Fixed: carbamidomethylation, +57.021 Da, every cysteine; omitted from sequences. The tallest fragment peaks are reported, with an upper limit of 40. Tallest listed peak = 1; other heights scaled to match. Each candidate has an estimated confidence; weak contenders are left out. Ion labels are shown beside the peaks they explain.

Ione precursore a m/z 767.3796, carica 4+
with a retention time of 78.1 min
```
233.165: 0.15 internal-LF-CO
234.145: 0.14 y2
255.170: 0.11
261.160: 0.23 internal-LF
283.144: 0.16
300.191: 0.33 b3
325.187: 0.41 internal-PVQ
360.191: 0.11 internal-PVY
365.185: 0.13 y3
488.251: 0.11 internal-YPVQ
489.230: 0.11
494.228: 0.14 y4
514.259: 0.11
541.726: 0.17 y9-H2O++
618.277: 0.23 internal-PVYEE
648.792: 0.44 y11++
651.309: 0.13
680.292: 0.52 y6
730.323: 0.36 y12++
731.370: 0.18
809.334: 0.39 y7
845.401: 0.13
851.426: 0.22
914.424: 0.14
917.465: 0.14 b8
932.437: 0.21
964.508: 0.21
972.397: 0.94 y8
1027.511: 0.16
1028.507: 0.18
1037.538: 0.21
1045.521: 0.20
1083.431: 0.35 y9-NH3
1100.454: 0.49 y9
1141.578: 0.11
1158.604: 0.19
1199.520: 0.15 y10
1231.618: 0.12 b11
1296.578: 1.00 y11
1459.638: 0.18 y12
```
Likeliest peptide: SVLPVYEELNSLLFYPVQYEGEEMSK at M+3
ID confidence: 0.99
Formula: C141H211N29O45S; Monoisotopic mass: 3062.4835 Da; Intensity explained: 72%; Bond coverage: 13 of 25; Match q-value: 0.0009; Residues the ladder does not order: S1-L3, P4-E8, L9-S11, L12-F14, G21-E22, S25-K26

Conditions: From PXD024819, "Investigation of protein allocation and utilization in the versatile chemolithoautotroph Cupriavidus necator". Species of origin: Cupriavidus necator H16. Sample conditions: strain: H16 (DSM 428); genome: GCA_000009285.2; material: whole cells; setting: chemostat steady state; medium: minimal medium, ammonium limitation (fructose carbon source); dilution rate: 0.25 per hour. Cleaved with trypsin. Spectra were acquired by HCD fragmentation; the instrument was Q Exactive HF.